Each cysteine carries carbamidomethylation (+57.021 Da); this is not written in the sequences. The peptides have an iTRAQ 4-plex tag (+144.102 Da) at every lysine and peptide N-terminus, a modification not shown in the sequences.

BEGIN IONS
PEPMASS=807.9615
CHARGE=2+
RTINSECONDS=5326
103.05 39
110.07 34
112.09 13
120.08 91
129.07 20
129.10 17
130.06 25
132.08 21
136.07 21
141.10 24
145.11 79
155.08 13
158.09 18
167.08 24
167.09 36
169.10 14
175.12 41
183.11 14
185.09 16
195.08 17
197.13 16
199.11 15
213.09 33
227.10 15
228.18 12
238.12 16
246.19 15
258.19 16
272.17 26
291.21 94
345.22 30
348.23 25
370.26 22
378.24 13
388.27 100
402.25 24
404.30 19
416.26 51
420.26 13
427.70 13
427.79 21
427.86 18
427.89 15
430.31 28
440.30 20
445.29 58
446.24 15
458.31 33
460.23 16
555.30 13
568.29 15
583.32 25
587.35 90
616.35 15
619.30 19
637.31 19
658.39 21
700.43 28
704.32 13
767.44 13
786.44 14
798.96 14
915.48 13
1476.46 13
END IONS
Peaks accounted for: 175.12 = y1, 416.26 = y3, 658.39 = y5, 786.44 = y6, 915.48 = y7, 258.19 = b1, 345.22 = b2, 458.31 = b3, 587.35 = b4, 700.43 = b5, 158.09 = y1-NH3, 440.30 = b3-H2O, 430.31 = a3, 112.09 = imm R-NH3, 145.11 = whole tag
Putative peptide: LSLEIEQLELQR (0.99)
Modified residues: only the fixed ones
Share of listed intensity explained: 29%
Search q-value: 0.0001
Protein match: C4b-binding protein alpha chain (C4BPA, P04003)
Position in protein: 574-585
Measured neutral mass: 1613.908 Da
Stretches of unproven order: L8-E9, L10-Q11

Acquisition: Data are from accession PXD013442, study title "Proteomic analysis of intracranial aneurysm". The sample under study is from Homo sapiens. Conditions of this sample: material: brain vessel tissue; groups in itraq mix: control and three intracranial aneurysm subgroups (pooled). Digestion enzyme: trypsin. Instrument: LTQ Orbitrap, HCD.